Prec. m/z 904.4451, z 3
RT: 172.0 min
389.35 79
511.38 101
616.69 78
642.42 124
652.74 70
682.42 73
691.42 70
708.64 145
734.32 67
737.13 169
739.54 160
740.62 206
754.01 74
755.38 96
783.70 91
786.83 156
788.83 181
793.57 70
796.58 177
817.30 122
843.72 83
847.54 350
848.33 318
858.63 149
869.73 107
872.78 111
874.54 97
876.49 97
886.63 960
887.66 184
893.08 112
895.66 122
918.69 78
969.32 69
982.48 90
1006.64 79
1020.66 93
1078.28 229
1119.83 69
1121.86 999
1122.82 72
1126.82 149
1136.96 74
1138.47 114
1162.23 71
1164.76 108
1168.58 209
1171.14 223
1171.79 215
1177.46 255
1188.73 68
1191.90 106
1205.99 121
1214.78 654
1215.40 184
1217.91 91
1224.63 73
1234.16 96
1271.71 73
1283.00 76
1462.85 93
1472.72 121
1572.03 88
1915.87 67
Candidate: NMITGAAQMDGGILVVSAADGPMPQTR(+10) - 90%
Modified residues: a heavy SILAC label on R27; Formula: C106[13C]6H189N29[15N]4O38S3; Calculated monoisotopic mass: 2710.3116 Da; Precursor mass error: +0.7 ppm; Bonds covered: 10 of 26
Ions assigned:
389.35 79 (none)
511.38 101 (y4)
616.69 78 (none)
642.42 124 (y5)
652.74 70 (none)
682.42 73 (none)
691.42 70 (none)
708.64 145 (none)
734.32 67 (none)
737.13 169 (b15++)
739.54 160 (y6)
740.62 206 (none)
754.01 74 (none)
755.38 96 (none)
783.70 91 (none)
786.83 156 (b16++)
788.83 181 (none)
793.57 70 (none)
796.58 177 (y7)
817.30 122 (none)
843.72 83 (none)
847.54 350 (none)
848.33 318 (none)
858.63 149 (none)
869.73 107 (none)
872.78 111 (none)
874.54 97 (none)
876.49 97 (none)
886.63 960 (none)
887.66 184 (none)
893.08 112 (none)
895.66 122 (none)
918.69 78 (b9)
969.32 69 (none)
982.48 90 (y9)
1006.64 79 (none)
1020.66 93 (none)
1078.28 229 (none)
1119.83 69 (none)
1121.86 999 (none)
1122.82 72 (none)
1126.82 149 (y23++)
1136.96 74 (none)
1138.47 114 (none)
1162.23 71 (none)
1164.76 108 (none)
1168.58 209 (none)
1171.14 223 (none)
1171.79 215 (none)
1177.46 255 (y24++)
1188.73 68 (none)
1191.90 106 (none)
1205.99 121 (none)
1214.78 654 (none)
1215.40 184 (none)
1217.91 91 (none)
1224.63 73 (y25-H2O++)
1234.16 96 (none)
1271.71 73 (none)
1283.00 76 (none)
1462.85 93 (none)
1472.72 121 (b15)
1572.03 88 (b16)
1915.87 67 (b20)

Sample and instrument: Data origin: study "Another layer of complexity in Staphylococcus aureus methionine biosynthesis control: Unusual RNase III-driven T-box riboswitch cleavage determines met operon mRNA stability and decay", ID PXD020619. Sampled organism(s): Staphylococcus aureus subsp. aureus str. Newman. The enzyme used for digestion was trypsin. The data were collected using CID fragmentation. Low-resolution MS/MS; allow 0.5 m/z on fragment masses.